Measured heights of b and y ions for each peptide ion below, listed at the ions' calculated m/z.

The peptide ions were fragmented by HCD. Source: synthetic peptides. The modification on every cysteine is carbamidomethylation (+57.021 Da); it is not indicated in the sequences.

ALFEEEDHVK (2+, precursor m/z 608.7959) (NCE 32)
1145.547; 1 <y9>
1070.479; 2 <b9>
1032.463; 100 <y8>
971.411; 4 <b8>
885.395; 78 <y7>
834.352; 1 <b7>
756.352; 74 <y6>
627.310; 21 <y5>
573.277; 7 <y9++>
516.735; 51 <y8++>
498.267; 15 <y4>
461.239; 3 <b4>
443.201; 4 <y7++>
383.240; 24 <y3>
332.197; 12 <b3>
246.181; 9 <y2>
185.128; 57 <b2>
147.113; 12 <y1>

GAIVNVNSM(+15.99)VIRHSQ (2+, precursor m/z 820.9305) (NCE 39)
1300.643; 9 <y11>
1186.600; 7 <y10>
1087.531; 18 <y9>
973.488; 10 <y8>
739.421; 18 <y6>
640.353; 25 <y5>
554.330; 6 <b6>
527.268; 34 <y4>
455.261; 8 <b5>
371.167; 25 <y3>
341.218; 11 <b4>
242.150; 100 <b3>
234.108; 10 <y2>
147.076; 19 <y1>
129.066; 9 <b2>

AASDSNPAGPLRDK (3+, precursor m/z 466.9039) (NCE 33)
1054.564; 4 <y10>
967.532; 5 <y9>
853.489; 100 <y8>
756.436; 27 <y7>
685.399; 98 <y6>
664.334; 22 <y13++>
643.268; 1 <b7>
628.815; 74 <y12++>
628.378; 36 <y5>
585.299; 19 <y11++>
546.215; 9 <b6>
531.325; 4 <y4>
527.786; 31 <y10++>
484.270; 12 <y9++>
427.248; 88 <y8++>
418.241; 13 <y3>
378.722; 4 <y7++>
345.140; 2 <b4>
343.203; 10 <y6++>
314.692; 8 <y5++>
262.140; 4 <y2>
230.114; 5 <b3>
147.113; 8 <y1>
143.081; 64 <b2>

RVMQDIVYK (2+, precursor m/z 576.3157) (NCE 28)
1005.519; 35 <b8>
995.523; 1 <y8>
896.455; 2 <y7>
842.455; 100 <b7>
743.387; 43 <b6>
630.303; 50 <b5>
522.329; 17 <y4>
515.276; 2 <b4>
421.731; 4 <b7++>
409.245; 9 <y3>
372.197; 5 <b6++>
315.655; 3 <b5++>
310.176; 65 <y2>
147.113; 27 <y1>

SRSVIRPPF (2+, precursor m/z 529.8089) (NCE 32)
815.477; 73 <y7>
728.445; 16 <y6>
699.426; 23 <b6>
629.377; 27 <y5>
543.325; 15 <b5>
516.293; 16 <y4>
486.293; 6 <y8++>
430.241; 10 <b4>
398.743; 2 <b7++>
360.192; 100 <y3>
350.217; 23 <b6++>
331.172; 5 <b3>
263.139; 24 <y2>
244.140; 18 <b2>
166.086; 12 <y1>

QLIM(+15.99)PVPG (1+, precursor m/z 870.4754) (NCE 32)
698.391; 35 <b6>
599.322; 16 <b5>
516.249; 19 <y5>
502.269; 80 <b4>
369.213; 23 <y4>
355.234; 87 <b3>
242.150; 58 <b2>
173.092; 100 <y2>

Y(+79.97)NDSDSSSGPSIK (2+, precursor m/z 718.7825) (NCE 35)
1079.485; 89 <y11>
964.458; 100 <y10>
877.426; 82 <y9>
762.399; 86 <y8>
675.367; 59 <y7>
588.335; 68 <y6>
501.303; 81 <y5>
473.107; 34 <b3>
444.282; 79 <y4>
358.080; 88 <b2>
347.229; 9 <y3>
260.197; 21 <y2>
147.113; 49 <y1>

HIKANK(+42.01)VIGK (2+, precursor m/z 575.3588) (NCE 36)
1012.651; 9 <y9>
946.583; 7 <b8>
899.567; 64 <y8>
833.499; 20 <b7>
771.472; 24 <y7>
734.431; 17 <b6>
564.325; 5 <b5>
417.253; 21 <b7++>
367.719; 16 <b6++>
317.218; 53 <y3>
251.150; 59 <b2>
204.134; 56 <y2>
147.113; 100 <y1>